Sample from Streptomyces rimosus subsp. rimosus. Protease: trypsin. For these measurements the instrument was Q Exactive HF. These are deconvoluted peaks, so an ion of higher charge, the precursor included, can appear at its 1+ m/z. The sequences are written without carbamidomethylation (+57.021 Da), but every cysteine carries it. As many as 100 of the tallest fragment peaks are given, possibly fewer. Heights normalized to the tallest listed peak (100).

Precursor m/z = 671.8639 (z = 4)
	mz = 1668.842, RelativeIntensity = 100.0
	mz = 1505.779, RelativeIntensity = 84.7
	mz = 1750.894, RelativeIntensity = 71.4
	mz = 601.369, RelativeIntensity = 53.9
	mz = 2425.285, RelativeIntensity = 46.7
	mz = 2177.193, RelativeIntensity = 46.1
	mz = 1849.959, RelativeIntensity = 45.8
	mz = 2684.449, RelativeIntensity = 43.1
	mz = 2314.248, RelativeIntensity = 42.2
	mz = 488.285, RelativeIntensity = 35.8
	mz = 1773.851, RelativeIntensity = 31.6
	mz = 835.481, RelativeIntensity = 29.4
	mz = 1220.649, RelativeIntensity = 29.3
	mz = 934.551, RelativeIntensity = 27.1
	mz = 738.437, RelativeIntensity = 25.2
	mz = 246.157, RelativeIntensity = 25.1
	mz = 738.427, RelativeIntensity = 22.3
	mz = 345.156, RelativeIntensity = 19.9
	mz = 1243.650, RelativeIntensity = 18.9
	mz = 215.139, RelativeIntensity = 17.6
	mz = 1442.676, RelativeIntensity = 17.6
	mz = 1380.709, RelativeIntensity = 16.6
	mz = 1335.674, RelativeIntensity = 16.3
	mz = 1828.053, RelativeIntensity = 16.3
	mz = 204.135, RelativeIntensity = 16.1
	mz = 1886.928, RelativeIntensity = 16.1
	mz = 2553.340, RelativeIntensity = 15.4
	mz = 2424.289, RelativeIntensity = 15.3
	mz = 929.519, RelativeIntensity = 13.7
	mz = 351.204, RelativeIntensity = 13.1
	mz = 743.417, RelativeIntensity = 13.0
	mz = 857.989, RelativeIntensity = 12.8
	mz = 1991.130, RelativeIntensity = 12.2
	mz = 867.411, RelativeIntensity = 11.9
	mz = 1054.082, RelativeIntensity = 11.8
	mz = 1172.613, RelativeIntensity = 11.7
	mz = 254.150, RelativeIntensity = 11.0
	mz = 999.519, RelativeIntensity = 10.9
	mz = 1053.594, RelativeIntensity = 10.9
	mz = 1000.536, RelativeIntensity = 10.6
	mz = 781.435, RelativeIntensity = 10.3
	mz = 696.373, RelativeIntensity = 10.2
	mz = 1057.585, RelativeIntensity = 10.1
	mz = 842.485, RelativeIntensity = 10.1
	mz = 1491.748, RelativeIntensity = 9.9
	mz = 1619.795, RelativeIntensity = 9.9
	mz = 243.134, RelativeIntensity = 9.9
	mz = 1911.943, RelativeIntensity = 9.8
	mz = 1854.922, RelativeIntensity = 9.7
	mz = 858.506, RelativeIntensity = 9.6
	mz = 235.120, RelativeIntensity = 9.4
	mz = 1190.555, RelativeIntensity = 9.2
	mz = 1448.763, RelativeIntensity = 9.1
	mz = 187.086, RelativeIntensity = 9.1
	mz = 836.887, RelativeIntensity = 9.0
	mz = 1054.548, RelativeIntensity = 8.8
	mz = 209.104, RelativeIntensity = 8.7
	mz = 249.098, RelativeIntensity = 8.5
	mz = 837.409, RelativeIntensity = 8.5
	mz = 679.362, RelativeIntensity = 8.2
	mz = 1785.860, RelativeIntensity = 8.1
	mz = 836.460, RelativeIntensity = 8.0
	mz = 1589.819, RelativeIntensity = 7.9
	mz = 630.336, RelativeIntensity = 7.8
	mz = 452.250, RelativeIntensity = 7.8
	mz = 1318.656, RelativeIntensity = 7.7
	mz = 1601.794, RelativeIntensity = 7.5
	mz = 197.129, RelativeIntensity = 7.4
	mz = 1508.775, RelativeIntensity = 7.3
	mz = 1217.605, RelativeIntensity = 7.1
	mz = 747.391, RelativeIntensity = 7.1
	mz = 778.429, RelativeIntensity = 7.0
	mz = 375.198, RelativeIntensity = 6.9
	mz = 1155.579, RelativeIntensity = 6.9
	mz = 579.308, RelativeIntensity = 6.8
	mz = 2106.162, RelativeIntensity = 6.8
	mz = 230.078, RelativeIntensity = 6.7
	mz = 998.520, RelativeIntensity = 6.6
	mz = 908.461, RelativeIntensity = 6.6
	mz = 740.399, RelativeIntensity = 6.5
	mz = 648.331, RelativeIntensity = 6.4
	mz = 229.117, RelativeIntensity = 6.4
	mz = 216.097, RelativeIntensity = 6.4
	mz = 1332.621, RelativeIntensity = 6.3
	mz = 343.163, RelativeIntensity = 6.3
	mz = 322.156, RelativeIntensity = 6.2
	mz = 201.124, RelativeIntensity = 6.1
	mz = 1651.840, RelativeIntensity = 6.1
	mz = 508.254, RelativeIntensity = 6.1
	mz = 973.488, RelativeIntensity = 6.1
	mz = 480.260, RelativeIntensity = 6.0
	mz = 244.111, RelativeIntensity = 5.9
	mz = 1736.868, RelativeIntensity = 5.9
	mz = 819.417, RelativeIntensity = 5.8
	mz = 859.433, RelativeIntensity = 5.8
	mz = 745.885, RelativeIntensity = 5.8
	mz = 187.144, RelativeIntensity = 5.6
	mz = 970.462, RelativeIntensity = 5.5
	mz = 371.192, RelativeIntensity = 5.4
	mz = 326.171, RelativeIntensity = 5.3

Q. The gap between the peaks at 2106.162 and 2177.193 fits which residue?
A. The two peaks differ by 71.031; this matches alanine (A), residue mass 71.037.

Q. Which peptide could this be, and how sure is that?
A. IEQHADYLWIRPLDVPHLLEAR (confident)

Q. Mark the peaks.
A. 1750.894 b14, 601.369 y5, 2425.285 y20-NH3, 2177.193 y18, 1849.959 b15, 2684.449 precursor, 2314.248 y19, 488.285 y4, 835.481 y7, 934.551 y8, 246.157 y2, 738.427 y6, 215.139 a2, 1828.053 y15, 2553.340 y21-H2O, 2424.289 y20-H2O, 857.989 y14^2, 1991.130 y16, 1053.594 y17^2, 243.134 b2, 235.120 internal-PH, 209.104 internal-HA, 197.129 internal-VP, 375.198 y3, 2106.162 y17, 229.117 internal-LD, 201.124 internal-LD-CO, 508.254 b4, 480.260 a4, 970.462 b8, 371.192 b3, 326.171 internal-PLD

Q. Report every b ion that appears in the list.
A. b2, b3, b4, b8, b14 and b15.

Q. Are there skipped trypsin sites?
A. There are none.

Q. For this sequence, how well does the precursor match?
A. Expected m/z 671.8631; deviation +1.1 ppm.

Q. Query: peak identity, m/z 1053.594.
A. The signal at m/z 1053.594 corresponds to y17^2, namely the last 17 residues (DYLWIRPLDVPHLLEAR), charge 2+.